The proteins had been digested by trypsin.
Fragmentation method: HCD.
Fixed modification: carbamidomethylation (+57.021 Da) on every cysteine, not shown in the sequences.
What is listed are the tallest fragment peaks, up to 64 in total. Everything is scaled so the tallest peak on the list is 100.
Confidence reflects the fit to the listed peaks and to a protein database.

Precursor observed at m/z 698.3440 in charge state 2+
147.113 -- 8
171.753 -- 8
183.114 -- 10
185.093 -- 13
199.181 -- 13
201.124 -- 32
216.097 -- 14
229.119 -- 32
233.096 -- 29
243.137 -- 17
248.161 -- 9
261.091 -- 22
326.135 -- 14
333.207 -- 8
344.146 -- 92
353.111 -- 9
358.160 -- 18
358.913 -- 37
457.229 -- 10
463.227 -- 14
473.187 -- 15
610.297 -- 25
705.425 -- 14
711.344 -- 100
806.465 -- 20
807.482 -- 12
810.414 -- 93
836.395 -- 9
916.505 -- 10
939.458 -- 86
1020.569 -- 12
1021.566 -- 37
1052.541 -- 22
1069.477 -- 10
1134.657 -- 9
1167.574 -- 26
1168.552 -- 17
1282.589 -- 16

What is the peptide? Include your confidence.
LDDLEVTFNSSR
Reliability: 99%

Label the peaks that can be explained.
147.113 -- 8 [none]
171.753 -- 8 [none]
183.114 -- 10 [none]
185.093 -- 13 [none]
199.181 -- 13 [none]
201.124 -- 32 [a2]
216.097 -- 14 [none]
229.119 -- 32 [b2]
233.096 -- 29 [none]
243.137 -- 17 [int(LE)]
248.161 -- 9 [none]
261.091 -- 22 [none]
326.135 -- 14 [b3-18]
333.207 -- 8 [none]
344.146 -- 92 [b3]
353.111 -- 9 [none]
358.160 -- 18 [int(DLE)]
358.913 -- 37 [none]
457.229 -- 10 [b4]
463.227 -- 14 [y4]
473.187 -- 15 [int(DDLE)]
610.297 -- 25 [y5]
705.425 -- 14 [none]
711.344 -- 100 [y6]
806.465 -- 20 [none]
807.482 -- 12 [none]
810.414 -- 93 [y7]
836.395 -- 9 [none]
916.505 -- 10 [none]
939.458 -- 86 [y8]
1020.569 -- 12 [none]
1021.566 -- 37 [none]
1052.541 -- 22 [y9]
1069.477 -- 10 [none]
1134.657 -- 9 [none]
1167.574 -- 26 [y10]
1168.552 -- 17 [none]
1282.589 -- 16 [y11]

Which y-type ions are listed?
y4, y5, y6, y7, y8, y9, y10 and y11.